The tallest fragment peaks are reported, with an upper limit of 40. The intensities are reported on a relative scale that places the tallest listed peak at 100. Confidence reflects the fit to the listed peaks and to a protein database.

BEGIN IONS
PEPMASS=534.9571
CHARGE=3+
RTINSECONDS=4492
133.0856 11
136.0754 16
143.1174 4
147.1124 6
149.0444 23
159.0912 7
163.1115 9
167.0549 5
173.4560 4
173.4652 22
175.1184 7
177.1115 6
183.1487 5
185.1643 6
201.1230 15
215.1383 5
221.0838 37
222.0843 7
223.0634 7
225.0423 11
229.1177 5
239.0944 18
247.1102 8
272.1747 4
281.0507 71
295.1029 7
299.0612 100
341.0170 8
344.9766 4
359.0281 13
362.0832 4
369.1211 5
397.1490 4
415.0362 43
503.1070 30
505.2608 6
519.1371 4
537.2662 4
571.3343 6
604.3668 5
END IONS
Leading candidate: DLGTEVTAVLVGSDVK
Confidence in the match: uncertain, 60%
Lower-ranked matches: something else [uncertain, 40%]
Observed mass: 1601.849 Da
Ions assigned: 201.1230: a_2; 505.2608: y_5; 147.1124: y_1; 229.1177: b_2

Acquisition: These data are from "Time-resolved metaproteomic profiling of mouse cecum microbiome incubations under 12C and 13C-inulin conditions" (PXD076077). Proteolysis: trypsin. Instrument used: Orbitrap Fusion. Fragmentation used: HCD.